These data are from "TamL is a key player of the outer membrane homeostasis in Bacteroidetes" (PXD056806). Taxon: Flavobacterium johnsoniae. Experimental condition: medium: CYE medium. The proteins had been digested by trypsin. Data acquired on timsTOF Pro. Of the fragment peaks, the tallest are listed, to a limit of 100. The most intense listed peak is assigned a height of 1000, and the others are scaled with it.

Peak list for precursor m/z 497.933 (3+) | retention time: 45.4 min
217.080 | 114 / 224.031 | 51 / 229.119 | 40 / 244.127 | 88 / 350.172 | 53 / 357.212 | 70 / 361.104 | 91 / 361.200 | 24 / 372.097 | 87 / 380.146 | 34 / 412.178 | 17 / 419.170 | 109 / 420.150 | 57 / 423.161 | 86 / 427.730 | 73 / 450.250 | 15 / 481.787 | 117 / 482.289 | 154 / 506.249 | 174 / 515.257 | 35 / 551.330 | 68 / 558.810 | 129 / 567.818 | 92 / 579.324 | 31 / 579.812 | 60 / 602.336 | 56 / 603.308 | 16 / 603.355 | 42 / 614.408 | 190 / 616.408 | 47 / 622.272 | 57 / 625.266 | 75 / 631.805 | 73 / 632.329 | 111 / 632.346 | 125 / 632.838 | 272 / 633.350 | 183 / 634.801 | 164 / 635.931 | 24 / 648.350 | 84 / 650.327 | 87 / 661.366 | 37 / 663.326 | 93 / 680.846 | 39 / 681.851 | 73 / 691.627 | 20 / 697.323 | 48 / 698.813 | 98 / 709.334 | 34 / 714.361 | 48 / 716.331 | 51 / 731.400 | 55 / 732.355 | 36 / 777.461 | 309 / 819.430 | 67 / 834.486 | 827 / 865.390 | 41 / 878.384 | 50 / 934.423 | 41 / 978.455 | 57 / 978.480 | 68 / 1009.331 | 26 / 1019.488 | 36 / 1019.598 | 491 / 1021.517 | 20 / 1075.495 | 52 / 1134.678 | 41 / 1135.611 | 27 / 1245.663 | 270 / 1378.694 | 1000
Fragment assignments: y5 at 614.41, y6 at 777.46, y7 at 834.49, y8^2 at 481.79, y9 at 1019.60, y10^2 at 567.82, y11^2 at 632.35, y12 at 1378.69, b2 at 229.12, b8 at 878.38, y11-H2O at 1245.66, y12-H2O^2 at 680.85, b7-H2O at 697.32, b12-H2O^2 at 650.33
Best match: IDEN[+0.9840]GKGYVNIIR
Confidence in the match: almost certain
Calculated monoisotopic mass: 1490.7729 Da | Explained intensity: 49% | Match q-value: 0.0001 | Measured neutral mass: 1490.777 Da | Residues the ladder does not order: V9-R13